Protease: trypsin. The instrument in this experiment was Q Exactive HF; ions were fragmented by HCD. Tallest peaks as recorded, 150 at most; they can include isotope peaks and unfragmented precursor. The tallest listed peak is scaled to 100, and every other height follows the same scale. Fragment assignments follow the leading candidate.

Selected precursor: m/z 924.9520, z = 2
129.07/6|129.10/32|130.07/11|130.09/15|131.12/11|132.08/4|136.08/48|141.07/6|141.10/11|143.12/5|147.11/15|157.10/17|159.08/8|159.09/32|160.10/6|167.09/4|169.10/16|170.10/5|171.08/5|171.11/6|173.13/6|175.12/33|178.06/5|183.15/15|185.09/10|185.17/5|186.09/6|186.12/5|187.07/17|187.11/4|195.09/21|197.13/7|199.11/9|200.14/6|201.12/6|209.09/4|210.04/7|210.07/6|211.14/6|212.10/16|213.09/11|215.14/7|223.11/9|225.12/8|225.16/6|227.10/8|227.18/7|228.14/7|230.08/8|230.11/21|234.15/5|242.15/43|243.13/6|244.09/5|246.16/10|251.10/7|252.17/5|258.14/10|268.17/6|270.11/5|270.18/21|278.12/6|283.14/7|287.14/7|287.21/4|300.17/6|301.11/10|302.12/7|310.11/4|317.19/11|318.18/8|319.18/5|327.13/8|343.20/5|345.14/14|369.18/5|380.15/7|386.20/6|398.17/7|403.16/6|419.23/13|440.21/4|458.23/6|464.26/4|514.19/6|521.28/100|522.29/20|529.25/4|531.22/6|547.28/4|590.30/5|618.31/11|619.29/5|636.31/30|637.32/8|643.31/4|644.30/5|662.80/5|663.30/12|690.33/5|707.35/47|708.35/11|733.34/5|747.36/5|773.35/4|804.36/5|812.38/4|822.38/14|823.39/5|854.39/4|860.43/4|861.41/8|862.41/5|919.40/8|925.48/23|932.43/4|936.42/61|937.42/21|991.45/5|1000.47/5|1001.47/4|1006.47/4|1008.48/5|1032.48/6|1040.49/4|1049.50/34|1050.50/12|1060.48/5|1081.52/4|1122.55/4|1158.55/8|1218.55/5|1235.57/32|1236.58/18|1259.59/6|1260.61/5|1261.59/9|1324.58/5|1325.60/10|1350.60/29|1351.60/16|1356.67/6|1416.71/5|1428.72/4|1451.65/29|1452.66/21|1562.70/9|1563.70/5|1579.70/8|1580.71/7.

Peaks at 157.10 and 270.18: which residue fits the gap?
With a residue mass of 113.08, leucine or isoleucine (L/I) matches the gap of 113.08.

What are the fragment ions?
a2 129.10
b2 157.10
int(DA-CO) 159.08
imm. W 159.09
imm. W isotope 160.10
y1 175.12
int(DA) 187.07
int(IN-CO) 200.14
int(QT-H2O) 212.10
int(IN) 228.14
int(ND) 230.08
int(QT) 230.11
int(IQ) 242.15
int(AN[Deamidated]G) 244.09
y2 246.16
b3-H2O 252.17
b3 270.18
y3-NH3 300.17
int(NDA) 301.11
y3 317.19
int(QTD-H2O) 327.13
int(IQT) 343.20
int(QTD) 345.14
int(TDW) 403.16
int(IQTD) 458.23
y4 464.26
y5 521.28
int(QTDW) 531.22
y6-NH3 619.29
y6 636.31
y6 isotope 637.32
y7 707.35
y7 isotope 708.35
y8-H2O 804.36
y8 822.38
y8 isotope 823.39
y9-NH3 919.40
y9 936.42
y9 isotope 937.42
y10-NH3 1032.48
y10 1049.50
y10 isotope 1050.50
y11-NH3 1218.55
y11 1235.57
y11 isotope 1236.58
y12 1350.60
y12 isotope 1351.60
y13 1451.65
y13 isotope 1452.66
y14-NH3 1562.70
y14-NH3 isotope 1563.70
y14 1579.70
y14 isotope 1580.71

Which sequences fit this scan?
GVIQTDWINDAN[Deamidated]GFAAR (confidence 0.99)